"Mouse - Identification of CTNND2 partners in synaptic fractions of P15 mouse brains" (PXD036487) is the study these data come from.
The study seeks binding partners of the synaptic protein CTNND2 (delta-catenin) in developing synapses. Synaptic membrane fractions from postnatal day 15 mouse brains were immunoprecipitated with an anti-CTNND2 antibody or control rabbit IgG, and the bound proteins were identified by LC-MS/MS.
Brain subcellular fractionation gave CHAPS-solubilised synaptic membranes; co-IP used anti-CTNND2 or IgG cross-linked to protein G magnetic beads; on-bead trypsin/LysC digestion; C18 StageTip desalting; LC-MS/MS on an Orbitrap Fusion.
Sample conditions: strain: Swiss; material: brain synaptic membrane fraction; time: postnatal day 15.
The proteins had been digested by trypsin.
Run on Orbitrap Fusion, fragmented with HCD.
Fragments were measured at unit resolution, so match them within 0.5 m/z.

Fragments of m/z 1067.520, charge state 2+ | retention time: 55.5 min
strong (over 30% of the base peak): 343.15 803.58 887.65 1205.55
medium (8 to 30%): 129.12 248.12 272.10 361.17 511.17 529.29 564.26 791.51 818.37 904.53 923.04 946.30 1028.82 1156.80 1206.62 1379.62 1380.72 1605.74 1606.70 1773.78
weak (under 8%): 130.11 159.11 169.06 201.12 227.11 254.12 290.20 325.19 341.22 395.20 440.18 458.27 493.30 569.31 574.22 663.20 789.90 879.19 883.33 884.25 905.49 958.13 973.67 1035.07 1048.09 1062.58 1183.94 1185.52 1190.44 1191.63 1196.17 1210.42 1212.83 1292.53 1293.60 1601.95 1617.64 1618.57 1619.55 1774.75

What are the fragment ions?
248.12 y2, 564.26 y5, 663.20 y6, 791.51 y7, 904.53 y8, 1205.55 y11, 1292.53 y12, 1379.62 y13, 1605.74 y15, 803.58 y15++, 1773.78 y17, 887.65 y17++, 923.04 y18++, 973.67 y19++, 290.20 b3, 361.17 b4, 458.27 b5, 529.29 b6, 129.12 y1-H2O, 272.10 b3-H2O, 343.15 b4-H2O, 440.18 b5-H2O, 511.17 b6-H2O, 1206.62 y11 iso1, 1293.60 y12 iso1, 1380.72 y13 iso1, 1606.70 y15 iso1, 1774.75 y17 iso1

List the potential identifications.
{"STTAPAPESSPGFLQVSNDTK": "secure, 99%"}

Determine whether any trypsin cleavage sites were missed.
No.

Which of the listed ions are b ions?
b3, b4, b5 and b6.

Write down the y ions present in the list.
y2, y5, y6, y7, y8, y11, y12, y13, y15, y17, y18 and y19.

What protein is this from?
Kinase non-catalytic C-lobe domain-containing protein 1 (Kndc1, Q0KK55), residues 637 to 657.